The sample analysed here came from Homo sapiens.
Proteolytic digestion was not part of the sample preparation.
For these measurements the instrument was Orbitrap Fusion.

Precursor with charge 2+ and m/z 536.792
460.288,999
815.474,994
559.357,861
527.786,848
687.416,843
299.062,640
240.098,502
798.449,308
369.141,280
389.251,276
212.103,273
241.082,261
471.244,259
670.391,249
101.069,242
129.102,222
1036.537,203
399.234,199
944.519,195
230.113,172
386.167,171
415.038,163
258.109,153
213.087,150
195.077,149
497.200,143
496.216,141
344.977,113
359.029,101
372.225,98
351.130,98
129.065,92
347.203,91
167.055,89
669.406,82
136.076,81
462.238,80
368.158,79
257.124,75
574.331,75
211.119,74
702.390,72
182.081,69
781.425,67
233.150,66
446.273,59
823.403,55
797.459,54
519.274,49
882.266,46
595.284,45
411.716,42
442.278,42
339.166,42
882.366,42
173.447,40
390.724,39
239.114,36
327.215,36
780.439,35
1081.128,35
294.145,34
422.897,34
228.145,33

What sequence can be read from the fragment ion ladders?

In neutral form, the 2+ precursor at m/z 536.792 has a mass of 1071.569 Da.

The y-ion series, read from the C-terminus, with a start of 19.018 (water plus a proton):
y2 233.150: +214.132 = perhaps L/I + T (order unknown)
y3 389.251: +156.101 = R
y4 460.288: +71.037 = A
y5 559.357: +99.069 = V
y6 687.416: +128.059 = Q
y7 815.474: +128.058 = Q
y8 944.519: +129.045 = E
End of the y ladder to MH+: 128.06 = Q

Beginning at a proton (1.007), read the b ions from the N-terminus:
b2 258.109: +257.102 = perhaps A + W, or E + Q (order unknown)
b3 386.167: +128.058 = Q

These steps get as far as QEQQVAR[214.132 Da], leaving the gaps open.

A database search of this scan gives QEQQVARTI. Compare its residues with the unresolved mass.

214.132 Da is TI, whose residues add up to 214.132.
Whole peptide: calculated 1071.567 Da, measured 1071.569.

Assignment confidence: 99%
Marked peaks:
y4 460.288
y7 815.474
y5 559.357
precursor-H2O++ 527.786
y6 687.416
b2-H2O 240.098
y7-NH3 798.449
b3-NH3 369.141
y3 389.251
b2-NH3 241.082
b8++ 471.244
y6-NH3 670.391
a1 101.069
y7-H2O++ 399.234
y8 944.519
a2 230.113
b3 386.167
b2 258.109
b4-NH3 497.200
b4-H2O 496.216
y3-NH3 372.225
y6-H2O 669.406
b8-H2O++ 462.238
b3-H2O 368.158
internal QQ 257.124
y2 233.150
b7-NH3 823.403
y7-H2O 797.459
b5-H2O 595.284
b7-H2O++ 411.716
y4-H2O 442.278
internal VAR 327.215
internal AR 228.145